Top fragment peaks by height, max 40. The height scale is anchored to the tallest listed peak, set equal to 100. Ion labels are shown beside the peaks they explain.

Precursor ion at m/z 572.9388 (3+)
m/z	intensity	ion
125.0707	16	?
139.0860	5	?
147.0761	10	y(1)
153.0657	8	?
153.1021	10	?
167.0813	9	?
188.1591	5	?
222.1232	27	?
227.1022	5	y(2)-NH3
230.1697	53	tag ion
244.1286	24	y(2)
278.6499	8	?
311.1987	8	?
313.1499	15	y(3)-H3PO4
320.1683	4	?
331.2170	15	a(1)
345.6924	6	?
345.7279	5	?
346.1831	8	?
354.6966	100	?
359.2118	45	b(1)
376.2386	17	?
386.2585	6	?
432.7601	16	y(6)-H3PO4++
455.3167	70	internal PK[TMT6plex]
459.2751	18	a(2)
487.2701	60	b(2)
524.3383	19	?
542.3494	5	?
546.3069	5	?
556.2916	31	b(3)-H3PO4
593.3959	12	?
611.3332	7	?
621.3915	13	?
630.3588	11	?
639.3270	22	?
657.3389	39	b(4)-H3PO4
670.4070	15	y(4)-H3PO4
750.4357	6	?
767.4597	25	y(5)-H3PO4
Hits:
1) [TMT6plex]-EQS[Phospho]TPPK[TMT6plex]S[Phospho]PQ - 60%
2) [TMT6plex]-EQST[Phospho]PPK[TMT6plex]S[Phospho]PQ - 35%
Source protein: La-related protein 4B (LARP4B, Q92615)
Residues: 729-738
Species: Homo sapiens

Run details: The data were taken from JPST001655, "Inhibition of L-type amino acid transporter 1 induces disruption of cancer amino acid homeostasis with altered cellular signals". Sample source (organism): Homo sapiens. Protein digestion was performed with trypsin. Analysis was carried out on Q Exactive.